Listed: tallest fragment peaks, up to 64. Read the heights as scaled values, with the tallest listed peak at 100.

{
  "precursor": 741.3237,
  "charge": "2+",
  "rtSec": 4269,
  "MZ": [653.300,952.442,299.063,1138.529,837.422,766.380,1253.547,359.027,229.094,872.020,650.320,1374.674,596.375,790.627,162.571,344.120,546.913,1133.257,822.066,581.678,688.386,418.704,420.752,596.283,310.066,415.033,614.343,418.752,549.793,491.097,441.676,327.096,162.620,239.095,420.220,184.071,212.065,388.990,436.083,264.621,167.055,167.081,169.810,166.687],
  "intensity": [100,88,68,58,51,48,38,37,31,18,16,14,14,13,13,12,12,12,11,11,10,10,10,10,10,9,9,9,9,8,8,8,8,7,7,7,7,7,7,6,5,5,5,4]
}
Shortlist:
1) NNDWDALGSGYNR 99%
Mods: none | Molecular formula: C62H88N20O23 | Precursor mass error: -0.2 ppm | From protein: Methionine adenosyltransferase 2 subunit beta (mat2b, A0A6P6M0P4) | Observed mass: 1480.633 Da
Peak labels: y6 653.30; y9 952.44; y10 1138.53; y8 837.42; y7 766.38; y11 1253.55; b2 229.09; b3 344.12; y5 596.28; b3-NH3 327.10; b2-NH3 212.07

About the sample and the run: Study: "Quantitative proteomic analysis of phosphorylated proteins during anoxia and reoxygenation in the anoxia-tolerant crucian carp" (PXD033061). This sample is of Carassius carassius origin. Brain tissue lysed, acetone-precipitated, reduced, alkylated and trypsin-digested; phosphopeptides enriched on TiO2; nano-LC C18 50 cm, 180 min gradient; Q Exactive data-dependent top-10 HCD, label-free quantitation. Experimental condition: material: brain; extract: phosphopeptides (TiO2 enrichment). For digestion, trypsin was used. The experiment used Q Exactive as its mass spectrometer.